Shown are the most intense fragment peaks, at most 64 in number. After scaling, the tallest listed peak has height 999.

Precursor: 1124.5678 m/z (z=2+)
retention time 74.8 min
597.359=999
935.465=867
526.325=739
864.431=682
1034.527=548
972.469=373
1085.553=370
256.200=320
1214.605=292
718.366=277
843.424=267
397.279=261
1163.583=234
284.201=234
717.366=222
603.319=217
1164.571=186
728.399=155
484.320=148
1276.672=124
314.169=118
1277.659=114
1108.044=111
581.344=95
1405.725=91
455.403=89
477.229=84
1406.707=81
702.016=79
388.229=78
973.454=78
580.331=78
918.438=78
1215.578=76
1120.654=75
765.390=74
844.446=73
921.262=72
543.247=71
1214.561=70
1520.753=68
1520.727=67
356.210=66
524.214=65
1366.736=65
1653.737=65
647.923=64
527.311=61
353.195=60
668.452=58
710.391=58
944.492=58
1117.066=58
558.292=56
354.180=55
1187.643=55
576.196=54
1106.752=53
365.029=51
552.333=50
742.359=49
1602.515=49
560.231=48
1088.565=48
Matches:
1. [Carbamidomethyl]-LLLEAMDELEVAFNNTNVR (prob. 0.75)
Fragment ions:
597.359 b5
935.465 y8
526.325 b4
864.431 y7
1034.527 y9
972.469 b8
1085.553 b9
256.200 a2
1214.605 b10
843.424 b7
397.279 b3
1163.583 y10
284.201 b2
717.366 y6
603.319 y5
728.399 b6
1276.672 y11
314.169 LEA internal
1405.725 y12
388.229 y3
918.438 y8-NH3
1520.727 y13
710.391 b6-H2O

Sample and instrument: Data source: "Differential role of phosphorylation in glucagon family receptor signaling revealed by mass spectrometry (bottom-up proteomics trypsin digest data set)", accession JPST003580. The sample derives from Homo sapiens. Conditions of this sample: strain: FreeStyle 293-F; material: cells; treatment: biotinylated GCGR agonist; dose: 1 µM; time: 10 min. The protease here was trypsin.